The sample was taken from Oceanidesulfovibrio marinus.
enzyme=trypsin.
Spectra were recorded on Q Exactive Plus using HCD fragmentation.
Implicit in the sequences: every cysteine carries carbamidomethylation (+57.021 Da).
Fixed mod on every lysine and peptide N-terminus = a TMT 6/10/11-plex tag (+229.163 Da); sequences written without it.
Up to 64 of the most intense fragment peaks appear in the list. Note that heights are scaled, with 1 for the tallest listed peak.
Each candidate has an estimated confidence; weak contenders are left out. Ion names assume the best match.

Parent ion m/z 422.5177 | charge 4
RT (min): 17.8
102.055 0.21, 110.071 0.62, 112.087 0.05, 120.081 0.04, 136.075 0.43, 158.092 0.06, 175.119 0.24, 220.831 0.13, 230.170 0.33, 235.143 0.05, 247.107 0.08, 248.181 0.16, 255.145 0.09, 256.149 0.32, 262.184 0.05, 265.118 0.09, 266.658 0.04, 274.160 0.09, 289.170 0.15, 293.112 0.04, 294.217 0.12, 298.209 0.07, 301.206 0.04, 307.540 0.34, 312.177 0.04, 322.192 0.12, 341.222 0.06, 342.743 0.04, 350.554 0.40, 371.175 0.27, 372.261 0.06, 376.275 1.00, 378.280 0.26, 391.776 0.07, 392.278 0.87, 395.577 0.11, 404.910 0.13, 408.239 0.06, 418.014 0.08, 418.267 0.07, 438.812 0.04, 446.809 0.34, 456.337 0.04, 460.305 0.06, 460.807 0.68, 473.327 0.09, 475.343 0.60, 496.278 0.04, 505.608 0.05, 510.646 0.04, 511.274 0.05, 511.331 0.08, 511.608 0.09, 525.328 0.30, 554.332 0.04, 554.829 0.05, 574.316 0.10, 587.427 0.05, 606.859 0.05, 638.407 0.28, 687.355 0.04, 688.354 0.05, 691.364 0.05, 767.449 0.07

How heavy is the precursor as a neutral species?
It is 1686.042 Da, since (m/z − 1.00728) × 4 gives that value.

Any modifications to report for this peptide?
No, there is none to report.

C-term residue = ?
K, that is, lysine.

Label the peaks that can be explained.
376.28 = y1, 475.34 = y2, 638.41 = y3, 767.45 = y4, 587.43 = b1, 294.22 = b1^2+, 342.74 = b2^2+, 392.28 = b3^2+, 460.81 = b4^2+, 307.54 = b4^3+, 525.33 = b5^2+, 350.55 = b5^3+, 606.86 = b6^2+, 404.91 = b6^3+, 418.01 = precursor-18^4+, 265.12 = EY-28 internal, 293.11 = EY internal, 102.06 = Imm-E, 110.07 = Imm-H, 136.08 = Imm-Y, 230.17 = cleaved tag, 418.27 = precursor-18^4+ isotope

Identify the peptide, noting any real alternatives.
KPVHEYVK, probability 99%

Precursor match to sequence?
Against the calculated m/z of 422.5182, the error is -1.2 ppm.

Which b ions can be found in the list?
b1, b2, b3, b4, b5 and b6.

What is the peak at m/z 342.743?
The ion observed at m/z 342.743 is b2^2+. It represents the first 2 residues (KP), charge 2+.

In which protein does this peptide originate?
RNA methyltransferase (E8L03_14230, A0ABX6NIY7), residues 20 to 27; the same sequence is also encoded elsewhere (other genes: 1).